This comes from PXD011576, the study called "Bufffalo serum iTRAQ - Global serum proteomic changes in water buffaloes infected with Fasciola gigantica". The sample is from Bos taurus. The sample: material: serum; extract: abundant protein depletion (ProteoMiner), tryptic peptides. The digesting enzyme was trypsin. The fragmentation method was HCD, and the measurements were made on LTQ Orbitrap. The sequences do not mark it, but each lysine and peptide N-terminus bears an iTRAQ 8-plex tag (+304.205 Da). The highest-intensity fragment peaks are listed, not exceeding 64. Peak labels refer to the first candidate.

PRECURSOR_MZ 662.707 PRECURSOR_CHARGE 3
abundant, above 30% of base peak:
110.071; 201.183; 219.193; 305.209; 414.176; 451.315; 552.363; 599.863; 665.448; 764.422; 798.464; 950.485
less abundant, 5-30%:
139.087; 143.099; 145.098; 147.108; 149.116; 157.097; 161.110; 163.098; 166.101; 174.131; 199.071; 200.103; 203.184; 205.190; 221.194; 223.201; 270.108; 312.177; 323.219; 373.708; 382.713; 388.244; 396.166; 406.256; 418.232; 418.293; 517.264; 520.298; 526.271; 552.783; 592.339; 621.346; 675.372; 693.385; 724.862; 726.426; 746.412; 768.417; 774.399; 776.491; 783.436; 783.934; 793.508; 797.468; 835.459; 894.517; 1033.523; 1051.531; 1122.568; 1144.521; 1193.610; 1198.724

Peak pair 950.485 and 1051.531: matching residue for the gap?
The observed gap, 101.046, agrees with the residue mass of threonine (T), 101.048.

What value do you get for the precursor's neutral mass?
1985.099 Da, where the mass equals 3 times (m/z − 1.00728).

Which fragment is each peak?
451.315 y1 +K; 552.363 y2 +T; 665.448 y3 +I; 793.508 y4 +Q; 950.485 b6; 1051.531 b7 +T; 1122.568 b8 +A; 1193.610 b9 +A; 1033.523 b7-H2O; 305.209 whole tag

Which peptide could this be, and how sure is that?
SWTAAETAAQITK
Confidence: 99%
Close rivals: none found

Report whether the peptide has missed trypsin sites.
Missed cleavages: none.

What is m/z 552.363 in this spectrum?
m/z 552.363 = y2; the last 2 residues (TK), charge 1+.